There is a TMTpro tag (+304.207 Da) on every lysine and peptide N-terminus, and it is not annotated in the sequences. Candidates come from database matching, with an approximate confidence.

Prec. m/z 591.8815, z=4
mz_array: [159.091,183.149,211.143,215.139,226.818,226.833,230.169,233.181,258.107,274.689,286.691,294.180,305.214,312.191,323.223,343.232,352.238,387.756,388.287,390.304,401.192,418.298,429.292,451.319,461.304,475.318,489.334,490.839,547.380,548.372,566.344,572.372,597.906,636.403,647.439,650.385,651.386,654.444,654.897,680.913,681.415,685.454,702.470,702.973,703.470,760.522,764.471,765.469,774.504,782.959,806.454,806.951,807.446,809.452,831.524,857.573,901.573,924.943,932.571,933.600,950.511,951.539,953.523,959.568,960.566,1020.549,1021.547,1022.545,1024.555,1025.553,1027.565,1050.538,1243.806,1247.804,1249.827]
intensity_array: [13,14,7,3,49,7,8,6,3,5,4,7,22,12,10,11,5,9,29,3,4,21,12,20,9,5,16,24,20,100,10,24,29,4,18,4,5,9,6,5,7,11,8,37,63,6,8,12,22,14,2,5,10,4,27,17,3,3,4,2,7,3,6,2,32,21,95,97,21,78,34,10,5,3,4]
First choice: IATLAGEPLTLKPK (0.99)
Formula: C91[13C]21H193N19[15N]6O28 | Theoretical neutral mass: 2363.4974 Da | Precursor error: -0.2 ppm | Explained intensity: 44% | Bonds covered: 12 of 13 | Residues whose order the peaks leave open: T3-L4
Annotation:
- 451.32: y(1)+
- 548.37: y(2)+
- 274.69: y(2)++
- 490.84: y(3)++
- 547.38: y(4)++
- 597.91: y(5)++
- 654.44: y(6)++
- 702.97: y(7)++
- 418.30: b(1)+
- 489.33: b(2)+
- 703.47: b(4)+
- 774.50: b(5)+
- 831.52: b(6)+
- 960.57: b(7)+
- 572.37: b(3)-H2O+
- 685.45: b(4)-H2O+
- 390.30: a(1)+
- 932.57: a(7)+
- 258.11: AGE internal
- 294.18: PLT-H2O internal
- 312.19: PLT internal
- 647.44: TLK internal
- 760.52: LTLK internal
- 857.57: PLTLK internal
- 305.21: whole tag

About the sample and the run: Enzyme: trypsin. Spectra from Orbitrap Fusion Lumos.